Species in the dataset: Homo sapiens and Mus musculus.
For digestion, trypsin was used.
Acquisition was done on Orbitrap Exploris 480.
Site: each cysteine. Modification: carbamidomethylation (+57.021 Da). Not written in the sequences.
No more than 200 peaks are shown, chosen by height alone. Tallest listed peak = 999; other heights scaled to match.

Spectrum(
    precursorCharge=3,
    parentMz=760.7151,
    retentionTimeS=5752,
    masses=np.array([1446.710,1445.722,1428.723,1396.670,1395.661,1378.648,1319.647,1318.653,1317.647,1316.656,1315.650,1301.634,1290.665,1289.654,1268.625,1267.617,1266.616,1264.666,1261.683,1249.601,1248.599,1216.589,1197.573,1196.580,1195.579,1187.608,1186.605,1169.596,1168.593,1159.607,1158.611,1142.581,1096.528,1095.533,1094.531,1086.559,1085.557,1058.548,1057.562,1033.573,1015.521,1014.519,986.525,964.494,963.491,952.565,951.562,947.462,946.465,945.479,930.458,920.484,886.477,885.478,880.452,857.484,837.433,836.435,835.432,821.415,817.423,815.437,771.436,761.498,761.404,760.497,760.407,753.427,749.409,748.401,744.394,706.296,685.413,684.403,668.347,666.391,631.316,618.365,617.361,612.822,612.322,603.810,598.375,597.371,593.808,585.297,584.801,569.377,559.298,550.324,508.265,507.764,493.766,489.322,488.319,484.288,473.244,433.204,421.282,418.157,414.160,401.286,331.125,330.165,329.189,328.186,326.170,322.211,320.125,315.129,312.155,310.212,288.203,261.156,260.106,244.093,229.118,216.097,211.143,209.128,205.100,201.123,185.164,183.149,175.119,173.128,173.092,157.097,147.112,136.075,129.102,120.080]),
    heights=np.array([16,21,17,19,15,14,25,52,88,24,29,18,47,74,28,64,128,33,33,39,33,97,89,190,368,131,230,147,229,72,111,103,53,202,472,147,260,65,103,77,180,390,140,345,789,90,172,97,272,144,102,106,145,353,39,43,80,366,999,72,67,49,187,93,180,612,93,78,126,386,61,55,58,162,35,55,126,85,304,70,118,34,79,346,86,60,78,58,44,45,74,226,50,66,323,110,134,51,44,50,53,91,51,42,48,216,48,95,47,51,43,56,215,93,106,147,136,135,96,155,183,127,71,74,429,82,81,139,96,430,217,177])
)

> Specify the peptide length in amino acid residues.
It has 20 residues.

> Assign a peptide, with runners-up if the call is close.
LRDVLSSNEATMQSMESLLR (99%)

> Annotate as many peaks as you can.
int AT	173.092
int LS-CO	173.128
y1	175.119
int LS	201.123
int QS	216.097
int NE	244.093
int MQ	260.106
y2	288.203
int ESL-H2O	312.155
int NEA	315.129
int DVL	328.186
int DVL isotope	329.189
int ESL	330.165
int SNE	331.125
y3	401.286
int SSNE	418.157
y8-H2O++	473.244
b4	484.288
y4	488.319
y4 isotope	489.322
b9++	507.764
b9++ isotope	508.265
a5	569.377
b11-H2O++	584.801
b11++	593.808
b5	597.371
b5 isotope	598.375
y5	617.361
y5 isotope	618.365
b6-H2O	666.391
b6	684.403
b6 isotope	685.413
y6	748.401
y6 isotope	749.409
b7-H2O	753.427
b7	771.436
y7-H2O	817.423
y7	835.432
y7 isotope	836.435
y7 2nd isotope	837.433
a8	857.484
b8	885.478
b8 isotope	886.477
y8-H2O	945.479
y8-NH3	946.465
y8-NH3 isotope	947.462
y8	963.491
y8 isotope	964.494
a9	986.525
b9	1014.519
b9 isotope	1015.521
a10	1057.562
b10	1085.557
b10 isotope	1086.559
y9	1094.531
y9 isotope	1095.533
y9 2nd isotope	1096.528
a11	1158.611
a11 isotope	1159.607
b11-H2O	1168.593
b11-H2O isotope	1169.596
b11	1186.605
b11 isotope	1187.608
y10	1195.579
y10 isotope	1196.580
y10 2nd isotope	1197.573
y11-H2O	1248.599
y11-NH3	1249.601
y11	1266.616
y11 isotope	1267.617
y11 2nd isotope	1268.625
a12	1289.654
a12 isotope	1290.665
b12	1317.647
b12 isotope	1318.653
b12 2nd isotope	1319.647
y12	1395.661
y12 isotope	1396.670

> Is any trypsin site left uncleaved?
1, C-terminal to R2.

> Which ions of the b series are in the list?
b4, b5, b6, b7, b8, b9, b10, b11 and b12.